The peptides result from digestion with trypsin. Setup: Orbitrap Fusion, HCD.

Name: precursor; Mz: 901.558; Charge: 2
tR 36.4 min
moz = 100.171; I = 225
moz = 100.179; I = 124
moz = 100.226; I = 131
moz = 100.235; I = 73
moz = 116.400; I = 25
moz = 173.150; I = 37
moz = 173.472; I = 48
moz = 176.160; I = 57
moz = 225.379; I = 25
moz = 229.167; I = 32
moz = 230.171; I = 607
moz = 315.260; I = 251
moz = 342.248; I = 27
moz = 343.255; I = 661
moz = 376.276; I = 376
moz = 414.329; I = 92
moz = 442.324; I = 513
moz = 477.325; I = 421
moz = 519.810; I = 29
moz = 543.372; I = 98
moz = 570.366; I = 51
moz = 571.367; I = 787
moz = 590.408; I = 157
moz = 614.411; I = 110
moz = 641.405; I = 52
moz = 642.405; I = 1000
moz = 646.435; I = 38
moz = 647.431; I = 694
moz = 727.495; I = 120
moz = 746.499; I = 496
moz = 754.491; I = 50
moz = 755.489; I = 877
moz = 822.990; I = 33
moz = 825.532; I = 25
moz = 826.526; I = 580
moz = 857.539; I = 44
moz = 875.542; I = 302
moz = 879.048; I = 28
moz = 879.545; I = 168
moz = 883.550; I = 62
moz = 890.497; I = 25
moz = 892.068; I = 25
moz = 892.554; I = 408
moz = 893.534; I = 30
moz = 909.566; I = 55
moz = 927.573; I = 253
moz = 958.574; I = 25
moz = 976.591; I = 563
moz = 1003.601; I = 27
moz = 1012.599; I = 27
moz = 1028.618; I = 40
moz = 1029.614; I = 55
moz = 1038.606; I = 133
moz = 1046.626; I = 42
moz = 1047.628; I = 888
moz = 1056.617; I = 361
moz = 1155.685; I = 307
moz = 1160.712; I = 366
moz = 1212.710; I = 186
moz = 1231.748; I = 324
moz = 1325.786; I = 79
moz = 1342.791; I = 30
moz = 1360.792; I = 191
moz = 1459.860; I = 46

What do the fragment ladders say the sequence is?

The precursor is at m/z 901.558, its charge is 2+, and its neutral mass is 1801.101 Da.

y ions in order from the C-terminus, measured from water plus a proton (19.018):
y1 376.276: +357.258 = K(+229.16)
y2 477.325: +101.049 = T
y3 590.408: +113.083 = L/I
y4 647.431: +57.023 = G
y5 746.499: +99.068 = V
y6 875.542: +129.043 = E
y7 976.591: +101.049 = T
y8 1047.628: +71.037 = A
y9 1160.712: +113.084 = L/I
y10 1231.748: +71.036 = A
y11 1360.792: +129.044 = E
y12 1459.860: +99.068 = V
End of the y ladder to MH+: 342.25 = L/I with the terminal +229.16

b series, read from the N-terminus, beginning at a proton (1.007):
b1 343.255: +342.248 = L/I with the terminal +229.16
b2 442.324: +99.069 = V
b3 571.367: +129.043 = E
b4 642.405: +71.038 = A
b5 755.489: +113.084 = L/I
b6 826.526: +71.037 = A
b7 927.573: +101.047 = T
b8 1056.617: +129.044 = E
b9 1155.685: +99.068 = V
b10 1212.710: +57.025 = G
b11 1325.786: +113.076 = L/I
(MH+ - H2O) less the final b ion: 458.31 = perhaps K(+229.16) + T (order unknown)

Assigned peptide (+229.16)-LVEAIATEVGLTK(+229.16), theoretical mass 1801.097 Da. These steps cannot tell L from I.

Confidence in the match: 99%
Annotated peaks: 230.171 = cleaved tag, 315.260 = a1, 343.255 = b1, 376.276 = y1, 414.329 = a2, 442.324 = b2, 477.325 = y2, 543.372 = a3, 571.367 = b3, 590.408 = y3, 614.411 = a4, 642.405 = b4, 647.431 = y4, 727.495 = a5, 746.499 = y5, 755.489 = b5, 826.526 = b6, 857.539 = y6-H2O, 875.542 = y6, 892.554 = prec-H2O 2+, 909.566 = b7-H2O, 927.573 = b7, 958.574 = y7-H2O, 976.591 = y7, 1028.618 = a8, 1029.614 = y8-H2O, 1038.606 = b8-H2O, 1047.628 = y8, 1056.617 = b8, 1155.685 = b9, 1160.712 = y9, 1212.710 = b10, 1231.748 = y10, 1325.786 = b11, 1342.791 = y11-H2O, 1360.792 = y11, 1459.860 = y12